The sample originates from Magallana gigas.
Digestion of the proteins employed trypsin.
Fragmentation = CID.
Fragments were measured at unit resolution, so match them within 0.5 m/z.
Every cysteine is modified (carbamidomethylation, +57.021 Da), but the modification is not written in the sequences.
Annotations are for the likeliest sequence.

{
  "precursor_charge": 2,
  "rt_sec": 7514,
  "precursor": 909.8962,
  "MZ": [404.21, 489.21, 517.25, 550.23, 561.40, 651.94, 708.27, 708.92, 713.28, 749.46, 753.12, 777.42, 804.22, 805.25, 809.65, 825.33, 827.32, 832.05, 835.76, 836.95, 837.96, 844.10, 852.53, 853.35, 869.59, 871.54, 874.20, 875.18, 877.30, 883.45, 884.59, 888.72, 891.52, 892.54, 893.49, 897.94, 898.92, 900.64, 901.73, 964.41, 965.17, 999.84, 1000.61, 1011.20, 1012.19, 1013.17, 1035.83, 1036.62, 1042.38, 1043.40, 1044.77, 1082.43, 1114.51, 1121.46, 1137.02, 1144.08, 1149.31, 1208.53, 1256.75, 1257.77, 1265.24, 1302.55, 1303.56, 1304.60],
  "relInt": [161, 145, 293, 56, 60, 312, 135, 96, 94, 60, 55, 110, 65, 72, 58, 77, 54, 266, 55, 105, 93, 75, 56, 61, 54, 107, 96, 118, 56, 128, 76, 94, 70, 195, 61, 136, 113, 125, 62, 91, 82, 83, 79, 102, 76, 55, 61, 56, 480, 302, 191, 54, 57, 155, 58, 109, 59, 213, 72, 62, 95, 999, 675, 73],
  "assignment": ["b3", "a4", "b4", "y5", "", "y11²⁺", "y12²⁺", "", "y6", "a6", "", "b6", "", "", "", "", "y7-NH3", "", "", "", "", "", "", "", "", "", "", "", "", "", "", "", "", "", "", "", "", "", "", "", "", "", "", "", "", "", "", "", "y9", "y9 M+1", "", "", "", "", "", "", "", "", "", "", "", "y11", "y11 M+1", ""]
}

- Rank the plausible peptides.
  [Gln->pyro-Glu]-QYEIPYPTMYSSDNK (98%)